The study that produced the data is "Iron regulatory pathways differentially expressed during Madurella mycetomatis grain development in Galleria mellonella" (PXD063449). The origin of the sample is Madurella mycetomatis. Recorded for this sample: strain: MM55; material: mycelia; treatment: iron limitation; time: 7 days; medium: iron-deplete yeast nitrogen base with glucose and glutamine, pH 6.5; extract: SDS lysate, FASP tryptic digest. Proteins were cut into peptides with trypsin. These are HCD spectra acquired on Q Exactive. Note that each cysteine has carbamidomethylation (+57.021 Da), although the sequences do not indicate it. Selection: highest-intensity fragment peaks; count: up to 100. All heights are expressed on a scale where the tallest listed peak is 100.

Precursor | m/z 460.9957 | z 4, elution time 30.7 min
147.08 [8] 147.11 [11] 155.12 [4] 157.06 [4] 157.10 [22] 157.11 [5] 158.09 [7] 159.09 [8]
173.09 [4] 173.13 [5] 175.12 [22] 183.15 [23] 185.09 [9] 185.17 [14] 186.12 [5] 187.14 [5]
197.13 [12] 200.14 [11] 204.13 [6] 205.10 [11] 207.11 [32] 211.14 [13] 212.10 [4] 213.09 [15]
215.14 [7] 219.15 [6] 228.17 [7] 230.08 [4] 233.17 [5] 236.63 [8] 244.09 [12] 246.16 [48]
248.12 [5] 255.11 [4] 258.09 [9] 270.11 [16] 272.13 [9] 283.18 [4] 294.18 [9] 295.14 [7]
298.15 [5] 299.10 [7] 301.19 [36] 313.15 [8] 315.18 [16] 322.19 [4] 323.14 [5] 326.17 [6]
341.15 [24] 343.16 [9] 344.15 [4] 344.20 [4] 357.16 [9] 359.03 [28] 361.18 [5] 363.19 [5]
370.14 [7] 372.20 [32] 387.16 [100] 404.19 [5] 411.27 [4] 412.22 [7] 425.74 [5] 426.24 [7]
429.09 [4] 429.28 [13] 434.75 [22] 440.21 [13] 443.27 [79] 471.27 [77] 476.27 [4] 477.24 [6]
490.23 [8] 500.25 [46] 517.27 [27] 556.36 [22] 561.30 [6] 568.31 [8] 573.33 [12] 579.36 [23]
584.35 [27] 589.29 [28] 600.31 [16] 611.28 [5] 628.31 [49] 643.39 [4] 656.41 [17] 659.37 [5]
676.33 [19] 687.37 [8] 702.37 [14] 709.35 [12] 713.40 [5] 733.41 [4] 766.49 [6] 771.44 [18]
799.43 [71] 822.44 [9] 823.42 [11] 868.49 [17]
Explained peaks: [(147.11, "y1+"), (186.12, "y2-H2O+"), (204.13, "y2+"), (244.09, "internal DGA"), (255.11, "b2-NH3+"), (270.11, "internal PDG"), (272.13, "b2+"), (283.18, "y3-H2O+"), (301.19, "y3+"), (341.15, "internal PDGA"), (343.16, "internal DGAV"), (370.14, "b3-NH3+"), (387.16, "b3+"), (411.27, "y4-H2O+"), (425.74, "y9-H2O++"), (429.28, "y4+"), (434.75, "y9++"), (440.21, "internal PDGAV"), (500.25, "b4+"), (568.31, "internal PDGAVK"), (600.31, "a5+"), (611.28, "b5-NH3+"), (628.31, "b5+"), (656.41, "y7+"), (771.44, "y8+"), (868.49, "y9+")]
Potential peptides:
1. RDDIQITMPDGAVKPGK | very strong
Modified residues: none
Chemical formula: C78H133N23O26S
Bond coverage: 11 of 16
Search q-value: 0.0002
Protein: threonine--tRNA ligase (MMYC01_204001, A0A175W5S0)
Organism: Madurella mycetomatis
Termini: one end was not made by the enzyme
Order not shown by the fragments: R1-D2, I6-M8, G11-V13